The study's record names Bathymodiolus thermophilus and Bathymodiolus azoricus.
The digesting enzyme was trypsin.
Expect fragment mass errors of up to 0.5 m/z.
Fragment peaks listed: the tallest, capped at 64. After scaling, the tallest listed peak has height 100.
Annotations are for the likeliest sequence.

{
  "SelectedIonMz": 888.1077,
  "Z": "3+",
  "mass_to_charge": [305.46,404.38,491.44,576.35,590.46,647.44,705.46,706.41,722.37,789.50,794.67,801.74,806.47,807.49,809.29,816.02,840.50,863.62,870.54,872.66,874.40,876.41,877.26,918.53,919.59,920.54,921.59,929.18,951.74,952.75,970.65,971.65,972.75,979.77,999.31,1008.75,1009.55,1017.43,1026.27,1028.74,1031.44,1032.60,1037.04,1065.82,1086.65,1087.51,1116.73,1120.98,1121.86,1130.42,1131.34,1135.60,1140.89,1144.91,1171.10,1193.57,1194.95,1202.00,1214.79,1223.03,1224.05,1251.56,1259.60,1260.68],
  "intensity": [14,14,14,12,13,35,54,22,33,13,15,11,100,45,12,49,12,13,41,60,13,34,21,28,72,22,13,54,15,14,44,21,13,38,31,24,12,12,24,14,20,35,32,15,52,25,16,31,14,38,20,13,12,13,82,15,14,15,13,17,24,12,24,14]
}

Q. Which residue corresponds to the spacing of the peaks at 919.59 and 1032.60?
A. The match is leucine or isoleucine (L/I): gap 113.01, residue mass 113.08.

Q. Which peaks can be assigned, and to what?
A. 404.38 [y4] | 491.44 [y5] | 590.46 [y6] | 705.46 [y7] | 806.47 [y8] | 919.59 [y9] | 1032.60 [y10] | 722.37 [b6] | 809.29 [b7] | 1251.56 [b11] | 816.02 [b14(2+)] | 872.66 [b15(2+)] | 929.18 [b16(2+)] | 979.77 [b17(2+)] | 1037.04 [b18(2+)] | 1086.65 [b19(2+)] | 1130.42 [b20(2+)] | 1223.03 [b22(2+)] | 918.53 [y17-H2O(2+)] | 576.35 [b5-H2O] | 863.62 [b15-H2O(2+)] | 970.65 [b17-H2O(2+)] | 1120.98 [b20-H2O(2+)] | 807.49 [y8 isotope] | 920.54 [y9 isotope]

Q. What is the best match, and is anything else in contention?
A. TYTDIQSTNNLSEYLLTDVSVSAK
Posterior probability: 99%